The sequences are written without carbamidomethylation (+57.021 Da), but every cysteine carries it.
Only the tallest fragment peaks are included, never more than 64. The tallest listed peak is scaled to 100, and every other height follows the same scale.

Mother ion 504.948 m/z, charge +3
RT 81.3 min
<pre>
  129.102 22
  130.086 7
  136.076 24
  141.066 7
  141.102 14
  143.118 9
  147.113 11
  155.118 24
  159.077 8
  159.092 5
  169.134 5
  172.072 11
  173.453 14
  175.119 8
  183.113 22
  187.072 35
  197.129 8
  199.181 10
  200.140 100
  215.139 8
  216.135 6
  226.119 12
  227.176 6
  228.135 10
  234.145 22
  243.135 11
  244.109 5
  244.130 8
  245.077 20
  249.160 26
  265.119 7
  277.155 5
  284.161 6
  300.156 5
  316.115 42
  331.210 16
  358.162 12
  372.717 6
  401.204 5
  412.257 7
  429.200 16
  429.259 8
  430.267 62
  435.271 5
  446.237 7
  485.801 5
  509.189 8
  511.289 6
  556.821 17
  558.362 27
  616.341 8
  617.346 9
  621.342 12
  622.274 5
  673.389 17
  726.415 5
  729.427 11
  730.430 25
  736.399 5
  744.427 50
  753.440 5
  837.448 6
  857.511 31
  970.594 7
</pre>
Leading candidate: NIADELLADKPVSK, probability 99%
Modified residues: none
Calculated mass: 1511.8195 Da
Explained intensity: 64%
Bonds covered: 9 of 13
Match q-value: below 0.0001
Protein: FMN-binding domain protein (HMPREF0397_1354, D5RDR9)
Residues: 364-377
Order not shown by the fragments: N1-I2, A3-E5, P11-V12
Fragment annotation: y1-H2O 129.10, y1-NH3 130.09, y1 147.11, AD-CO internal 159.08, PV-CO internal 169.13, AD internal 187.07, PV internal 197.13, LL-CO internal 199.18, a2 200.14, EL-CO internal 215.14, y2-H2O 216.14, LL internal 227.18, b2 228.14, y2 234.15, EL internal 243.14, DK internal 244.13, DE internal 245.08, PVS internal 284.16, IAD internal 300.16, ADE internal 316.12, DEL internal 358.16, y7²⁺ 372.72, y4-H2O 412.26, IADE internal 429.20, y8²⁺ 429.26, y4 430.27, y9²⁺ 485.80, y5 558.36, y6 673.39, y7-H2O 726.42, y7 744.43, y8 857.51, y9 970.59

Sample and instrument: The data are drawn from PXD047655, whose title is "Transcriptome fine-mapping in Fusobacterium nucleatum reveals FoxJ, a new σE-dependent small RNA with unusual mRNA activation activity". The sample is from Fusobacterium nucleatum subsp. nucleatum ATCC 23726. Sample conditions: strain: ATCC 23726; material: cells; genome: NZ_CP028109.1. The digest was prepared with trypsin. For these measurements the instrument was Orbitrap Fusion and fragmentation was done by HCD.